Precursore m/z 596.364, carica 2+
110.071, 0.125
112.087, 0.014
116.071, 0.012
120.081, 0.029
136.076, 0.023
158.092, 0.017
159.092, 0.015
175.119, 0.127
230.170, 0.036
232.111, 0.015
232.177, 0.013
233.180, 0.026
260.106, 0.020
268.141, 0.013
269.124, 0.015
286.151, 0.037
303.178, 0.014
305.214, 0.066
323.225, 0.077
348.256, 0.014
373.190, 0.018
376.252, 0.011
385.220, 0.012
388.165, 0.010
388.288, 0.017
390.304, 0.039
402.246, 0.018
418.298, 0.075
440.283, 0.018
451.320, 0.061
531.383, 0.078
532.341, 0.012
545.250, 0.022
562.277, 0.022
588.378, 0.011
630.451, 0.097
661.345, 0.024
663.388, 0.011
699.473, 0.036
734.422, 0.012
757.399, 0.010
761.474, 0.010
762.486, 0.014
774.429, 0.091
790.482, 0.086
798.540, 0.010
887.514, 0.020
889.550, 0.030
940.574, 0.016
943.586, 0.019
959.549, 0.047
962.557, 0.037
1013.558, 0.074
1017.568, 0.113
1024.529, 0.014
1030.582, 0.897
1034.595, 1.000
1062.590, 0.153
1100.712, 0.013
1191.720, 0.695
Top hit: [+304.2071]-ILVC[+57.0215]VQR (moderate) / [+304.2071]-LLVC[+57.0215]VQR (very low)
Mass alone cannot separate the I and L versions.
Precursor neutral mass: 1190.713 Da
Assignments, taking the likeliest candidate: y1 = 175.119; y2 = 303.178; y3 = 402.246; y4 = 562.277; y5 = 661.345; y6 = 774.429; b1 = 418.298; b2 = 531.383; b3 = 630.451; b4 = 790.482; b5 = 889.550; y1-NH3 = 158.092; y2-NH3 = 286.151; y3-NH3 = 385.220; y4-NH3 = 545.250; y6-NH3 = 757.399; a1 = 390.304; a4 = 762.486; prec = 1191.720; imm. R-NH3 = 112.087; tag ion = 305.214

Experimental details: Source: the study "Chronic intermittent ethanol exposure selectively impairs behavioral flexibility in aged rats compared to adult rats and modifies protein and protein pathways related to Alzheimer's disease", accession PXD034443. The origin of the sample is Rattus norvegicus. Sample conditions: material: hippocampus; time: aged (70 weeks old at start); tmt mix: ethanol gavage and water gavage rats; fraction: 5. The digest was prepared with trypsin. For these measurements the instrument was Q Exactive HF.